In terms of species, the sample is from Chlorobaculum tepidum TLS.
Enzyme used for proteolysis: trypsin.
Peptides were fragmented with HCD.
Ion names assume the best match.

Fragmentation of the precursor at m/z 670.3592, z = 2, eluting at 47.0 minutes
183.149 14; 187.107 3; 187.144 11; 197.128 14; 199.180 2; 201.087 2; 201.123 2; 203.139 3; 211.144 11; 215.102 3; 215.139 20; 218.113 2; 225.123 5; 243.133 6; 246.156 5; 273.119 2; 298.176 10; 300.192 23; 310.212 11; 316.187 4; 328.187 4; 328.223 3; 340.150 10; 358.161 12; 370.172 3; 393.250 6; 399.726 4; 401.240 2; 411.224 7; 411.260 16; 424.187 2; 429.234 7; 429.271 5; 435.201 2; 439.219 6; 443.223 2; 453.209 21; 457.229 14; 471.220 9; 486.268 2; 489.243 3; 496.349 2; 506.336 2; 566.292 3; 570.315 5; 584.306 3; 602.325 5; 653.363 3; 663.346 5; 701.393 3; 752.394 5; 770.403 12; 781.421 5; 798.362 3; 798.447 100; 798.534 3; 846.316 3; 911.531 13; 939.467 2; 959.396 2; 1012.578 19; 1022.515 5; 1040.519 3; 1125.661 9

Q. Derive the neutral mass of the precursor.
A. First m/z − 1.00728, then × 2: 1338.704 Da.

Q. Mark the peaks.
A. 203.139 is y2 +LA | 300.192 is y3 +P | 401.240 is y4 +T | 770.403 is y9 | 243.133 is b2 +EL | 358.161 is b3 +D | 457.229 is b4 +V | 570.315 is b5 +L | 939.467 is b10 | 1040.519 is b11 +T | 752.394 is y9-H2O | 225.123 is b2-H2O | 340.150 is b3-H2O | 439.219 is b4-H2O | 1022.515 is b11-H2O | 215.139 is a2 | 429.234 is a4 | 273.119 is int. TGGG | 310.212 is int. VLP | 328.187 is int. LDV | 370.172 is int. PTGGG | 411.260 is int. VLPT | 471.220 is int. PTGGGT

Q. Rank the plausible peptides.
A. ELDVLPTGGGTPLA (prob. 99%)